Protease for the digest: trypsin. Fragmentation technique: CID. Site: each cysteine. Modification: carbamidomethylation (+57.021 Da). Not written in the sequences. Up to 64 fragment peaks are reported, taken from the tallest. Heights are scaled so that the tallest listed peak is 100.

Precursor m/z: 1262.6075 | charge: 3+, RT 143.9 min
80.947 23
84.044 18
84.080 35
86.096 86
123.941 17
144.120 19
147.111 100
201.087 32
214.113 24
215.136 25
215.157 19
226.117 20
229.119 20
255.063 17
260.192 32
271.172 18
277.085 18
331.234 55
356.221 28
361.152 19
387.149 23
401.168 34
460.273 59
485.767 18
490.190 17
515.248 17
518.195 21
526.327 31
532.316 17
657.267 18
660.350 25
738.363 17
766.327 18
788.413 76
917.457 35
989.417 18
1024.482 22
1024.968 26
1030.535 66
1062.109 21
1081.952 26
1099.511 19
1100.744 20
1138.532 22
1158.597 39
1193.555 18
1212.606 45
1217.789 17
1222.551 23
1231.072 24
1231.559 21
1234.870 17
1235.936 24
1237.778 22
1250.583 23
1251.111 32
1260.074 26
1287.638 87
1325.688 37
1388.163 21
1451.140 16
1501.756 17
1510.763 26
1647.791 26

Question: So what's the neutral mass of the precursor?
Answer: Computed: 3784.801 Da. Method: (m/z − 1.00728) × 3.

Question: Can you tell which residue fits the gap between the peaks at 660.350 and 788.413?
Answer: Peak-to-peak difference 128.063; matches glutamine (Q), residue mass 128.059.

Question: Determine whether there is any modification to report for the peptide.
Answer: Yes, list oxidation on M21.

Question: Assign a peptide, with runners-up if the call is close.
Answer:
1. ELLGLDDIDDILGQIDEAAEM[+15.9949]NVEQLEQEAEAIK	secure

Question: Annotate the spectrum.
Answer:
84.044 → imm E-H2O
84.080 → imm K-NH3
86.096 → imm L/I
147.111 → y1
201.087 → internal EA
215.136 → a2
229.119 → internal LD
277.085 → internal EM[+15.9949]
331.234 → y3
356.221 → b3
361.152 → internal M[+15.9949]NV
387.149 → internal EQE
401.168 → internal GLDD
460.273 → y4
526.327 → b5
660.350 → y6
738.363 → b7-H2O
788.413 → y7
917.457 → y8
1024.482 → y18(2+)
1030.535 → y9
1099.511 → b10
1138.532 → y20(2+)
1158.597 → y10
1193.555 → y21-H2O(2+)
1212.606 → b11
1222.551 → y22-NH3(2+)
1231.072 → y22(2+)
1287.638 → y11
1325.688 → b12
1510.763 → b14
1647.791 → y14

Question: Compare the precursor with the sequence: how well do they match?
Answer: Since the calculated m/z is 1262.6102, the error works out to -2.2 ppm.

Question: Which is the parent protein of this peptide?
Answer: Phosphoesterase (hflC, I3R2N0), residues 314 to 347.